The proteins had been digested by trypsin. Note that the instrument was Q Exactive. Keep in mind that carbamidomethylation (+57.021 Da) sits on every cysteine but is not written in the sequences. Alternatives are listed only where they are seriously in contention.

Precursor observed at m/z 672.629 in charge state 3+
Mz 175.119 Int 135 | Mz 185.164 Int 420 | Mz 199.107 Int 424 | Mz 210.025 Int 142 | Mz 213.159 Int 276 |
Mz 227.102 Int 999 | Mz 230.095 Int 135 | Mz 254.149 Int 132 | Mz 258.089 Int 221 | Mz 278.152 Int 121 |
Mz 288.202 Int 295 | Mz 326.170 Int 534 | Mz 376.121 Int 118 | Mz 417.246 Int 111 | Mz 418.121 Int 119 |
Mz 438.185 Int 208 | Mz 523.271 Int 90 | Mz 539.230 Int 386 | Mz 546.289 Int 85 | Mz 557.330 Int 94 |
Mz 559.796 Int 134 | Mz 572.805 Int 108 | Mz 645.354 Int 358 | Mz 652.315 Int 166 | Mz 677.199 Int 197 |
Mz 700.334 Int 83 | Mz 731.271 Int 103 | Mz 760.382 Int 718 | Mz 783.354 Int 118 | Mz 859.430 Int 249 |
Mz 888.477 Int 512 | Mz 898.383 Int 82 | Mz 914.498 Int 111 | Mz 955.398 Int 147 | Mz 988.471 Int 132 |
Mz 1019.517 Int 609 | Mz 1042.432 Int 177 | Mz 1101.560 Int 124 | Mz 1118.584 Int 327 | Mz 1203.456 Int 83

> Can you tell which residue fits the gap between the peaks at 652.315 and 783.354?
The residue mass of methionine (M) is 131.040, which matches the gap of 131.039.

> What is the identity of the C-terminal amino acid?
K = lysine.

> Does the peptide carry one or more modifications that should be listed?
No, nothing to report.

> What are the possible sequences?
1. IVATTAPCCSGDMITCMK [confident]

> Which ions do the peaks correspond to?
* 185.16 = a2
* 213.16 = b2
* 278.15 = y2
* 418.12 = internal-PCC
* 438.19 = y3
* 539.23 = y4
* 557.33 = b6
* 652.32 = y5
* 677.20 = internal-PCCSGD
* 783.35 = y6
* 898.38 = y7
* 955.40 = y8
* 1042.43 = y9